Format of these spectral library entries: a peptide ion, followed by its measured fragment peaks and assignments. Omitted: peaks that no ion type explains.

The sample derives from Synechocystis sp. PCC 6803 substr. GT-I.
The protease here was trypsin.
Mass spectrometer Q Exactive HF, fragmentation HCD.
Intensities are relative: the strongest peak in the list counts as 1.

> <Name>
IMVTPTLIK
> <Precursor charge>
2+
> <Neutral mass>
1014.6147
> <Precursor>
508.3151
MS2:
(72.0815 0.16) (imm(V))
(74.0608 0.06) (imm(T))
(86.0971 1.00) (imm(L/I))
(104.0533 0.07) (imm(M))
(129.1023 0.03) (y_1-H2O+)
(130.0862 0.02) (y_1-NH3+)
(147.1127 0.06) (y_1+)
(173.1287 0.04) (int(VT-CO))
(181.0972 0.02) (int(TP-H2O))
(197.1289 0.05) (int(TL-H2O))
(199.1081 0.04) (int(TP))
(201.1236 0.06) (int(VT))
(203.1215 0.06) (int(MV-CO))
(215.1393 0.05) (int(TL))
(217.1372 0.90) (a_2+)
(231.1160 0.03) (int(MV))
(245.1320 0.34) (b_2+)
(260.1970 0.05) (y_2+)
(294.1812 0.05) (int(PTL-H2O))
(312.1915 0.08) (int(PTL))
(332.1645 0.02) (int(MVT))
(344.2003 0.03) (b_3+)
(373.2812 0.04) (y_3+)
(399.2238 0.02) (int(VTPT))
(413.2398 0.04) (int(TPTL))
(425.2758 0.06) (int(PTLI))
(474.3307 0.02) (y_4+)
(553.3698 0.02) (y_5-H2O+)
(571.3817 0.28) (y_5+)
(625.3392 0.01) (b_6-H2O+)
(643.3497 0.02) (b_6+)
(654.4171 0.02) (y_6-H2O+)
(672.4294 0.22) (y_6+)
(753.4880 0.03) (y_7-H2O+)
(771.4979 0.42) (y_7+)
(902.5386 0.13) (y_8+)
ID confidence: 99%